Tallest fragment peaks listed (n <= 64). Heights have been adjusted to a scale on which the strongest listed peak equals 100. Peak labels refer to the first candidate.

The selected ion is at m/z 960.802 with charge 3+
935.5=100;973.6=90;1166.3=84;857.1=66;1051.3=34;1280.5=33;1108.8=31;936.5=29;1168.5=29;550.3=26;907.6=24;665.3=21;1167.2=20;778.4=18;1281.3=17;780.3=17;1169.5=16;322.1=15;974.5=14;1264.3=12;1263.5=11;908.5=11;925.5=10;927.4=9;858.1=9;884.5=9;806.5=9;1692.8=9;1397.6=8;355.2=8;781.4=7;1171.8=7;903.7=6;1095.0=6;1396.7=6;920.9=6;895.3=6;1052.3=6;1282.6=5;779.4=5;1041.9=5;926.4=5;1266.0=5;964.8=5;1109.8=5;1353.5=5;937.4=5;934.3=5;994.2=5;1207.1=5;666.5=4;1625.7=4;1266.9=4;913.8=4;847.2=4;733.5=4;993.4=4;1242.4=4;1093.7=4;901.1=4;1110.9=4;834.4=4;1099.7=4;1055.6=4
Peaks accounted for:
322.1 → y(2)
355.2 → b(3)
550.3 → y(4)
665.3 → y(5)
666.5 → y(5) M+1
780.3 → y(6)
781.4 → y(6) M+1
806.5 → b(7)
857.1 → b(15)++
895.3 → y(7)
907.6 → a(8)
935.5 → b(8)
936.5 → b(8) M+1
973.6 → y(16)++
993.4 → b(17)++
1051.3 → b(18)++
1099.7 → b(19)-H2O++
1108.8 → b(19)++
1166.3 → b(20)++
1168.5 → y(9)
1169.5 → y(9) M+1
1263.5 → y(21)++
1280.5 → b(22)++
1353.5 → b(23)++
1692.8 → y(14)
Best hit: [Formyl]-VARPQILEPRPQSPDLC[Carbamidomethyl]DDDVEFR
Assignment confidence: 75%
Measured neutral mass: 2879.384 Da

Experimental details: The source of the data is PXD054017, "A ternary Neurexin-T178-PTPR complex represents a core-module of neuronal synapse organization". The study covers Mus musculus and Rattus norvegicus. Sample conditions: material: brain membrane fraction; treatment: affinity purification with anti-TAFA2; method: Orbitrap Elite, CID top10. Protease: trypsin. Note that fragmentation was by CID. MS2 resolution: low (0.5 m/z tolerance).